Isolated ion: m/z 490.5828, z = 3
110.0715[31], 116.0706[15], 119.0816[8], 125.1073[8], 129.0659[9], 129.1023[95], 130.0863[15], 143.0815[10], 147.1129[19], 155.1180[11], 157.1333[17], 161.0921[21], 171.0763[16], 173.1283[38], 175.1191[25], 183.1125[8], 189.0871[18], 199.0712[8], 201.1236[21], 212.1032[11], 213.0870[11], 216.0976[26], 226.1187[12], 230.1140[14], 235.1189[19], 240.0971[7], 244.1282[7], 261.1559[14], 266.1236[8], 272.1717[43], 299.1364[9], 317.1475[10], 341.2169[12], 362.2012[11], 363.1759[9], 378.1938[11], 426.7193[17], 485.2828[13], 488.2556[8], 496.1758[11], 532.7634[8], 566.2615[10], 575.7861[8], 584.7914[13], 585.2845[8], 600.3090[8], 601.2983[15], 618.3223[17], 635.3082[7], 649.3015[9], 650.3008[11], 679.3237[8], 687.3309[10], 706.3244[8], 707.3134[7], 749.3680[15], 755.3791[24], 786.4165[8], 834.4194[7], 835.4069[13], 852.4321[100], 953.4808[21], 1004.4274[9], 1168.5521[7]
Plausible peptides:
#1 LSTSQTPHQQTNK, 99%
Formula: C60H100N20O23
Mass error: -0.3 ppm
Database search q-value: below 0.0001
Annotated peaks: 110.0715 [imm H], 129.1023 [y1-H2O+], 130.0863 [y1-NH3+], 147.1129 [y1+], 161.0921 [internal ST-CO], 171.0763 [internal ST-H2O], 173.1283 [a2+], 183.1125 [b2-H2O+], 189.0871 [internal ST], 201.1236 [b2+], 212.1032 [internal QT-H2O], 216.0976 [internal SQ], 230.1140 [internal QT], 235.1189 [internal PH], 244.1282 [y2-NH3+], 261.1559 [y2+], 266.1236 [internal HQ], 299.1364 [internal TSQ-H2O], 317.1475 [internal TSQ], 362.2012 [y3+], 363.1759 [internal PHQ], 378.1938 [y6++], 426.7193 [b8++], 532.7634 [y9-NH3++], 575.7861 [y10-H2O++], 584.7914 [y10++], 601.2983 [y5-NH3+], 618.3223 [y5+], 635.3082 [y11++], 706.3244 [internal PHQQTN], 755.3791 [y6+], 834.4194 [b8-H2O+], 852.4321 [b8+], 953.4808 [y8+]

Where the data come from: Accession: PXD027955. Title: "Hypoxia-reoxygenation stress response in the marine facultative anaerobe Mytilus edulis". This one is from Mytilus edulis. Sample conditions: material: digestive gland mitochondria; extract: phosphoprotein enrichment; treatment: normoxic control. Proteins were subjected to digestion with trypsin. The instrument was Q Exactive.